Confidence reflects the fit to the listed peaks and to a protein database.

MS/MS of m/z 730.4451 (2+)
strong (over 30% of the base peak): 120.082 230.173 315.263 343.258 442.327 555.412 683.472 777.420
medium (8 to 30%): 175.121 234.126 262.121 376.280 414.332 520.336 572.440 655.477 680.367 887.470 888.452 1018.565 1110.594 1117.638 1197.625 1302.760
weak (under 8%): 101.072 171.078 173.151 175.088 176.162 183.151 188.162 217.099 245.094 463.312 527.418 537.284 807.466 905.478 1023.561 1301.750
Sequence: (+229.16)-IVLQPC(+57.02)GSK(+229.16)
Assignment confidence: very strong
Also possible: nothing close
Monoisotopic mass: 1458.8634 Da
Mass error: +8.4 ppm
Intensity explained: 72%
Backbone bonds with an ion: 8 of 8
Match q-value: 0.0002
Source protein: Corneodesmosin (Cdsn, Q7TPC1)
Protein positions: 471-479
Order not shown by the fragments: none
What each peak is: 376.280 -> y1, 463.312 -> y2, 520.336 -> y3, 680.367 -> y4, 777.420 -> y5, 905.478 -> y6, 1018.565 -> y7, 1117.638 -> y8, 343.258 -> b1, 442.327 -> b2, 555.412 -> b3, 683.472 -> b4, 887.470 -> y6-H2O, 888.452 -> y6-NH3, 315.263 -> a1, 414.332 -> a2, 527.418 -> a3, 655.477 -> a4, 101.072 -> immonium Q, 230.173 -> intact tag

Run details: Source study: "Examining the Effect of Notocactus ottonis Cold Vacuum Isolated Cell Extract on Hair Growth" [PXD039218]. Recorded for this sample: organism: Mus musculus; material: skin; treatment: vehicle (propylene glycol, ethanol, water); time: 1 week; fraction: 4. Peptides were generated by digestion with trypsin. The instrument was Q Exactive, and the fragmentation method was HCD.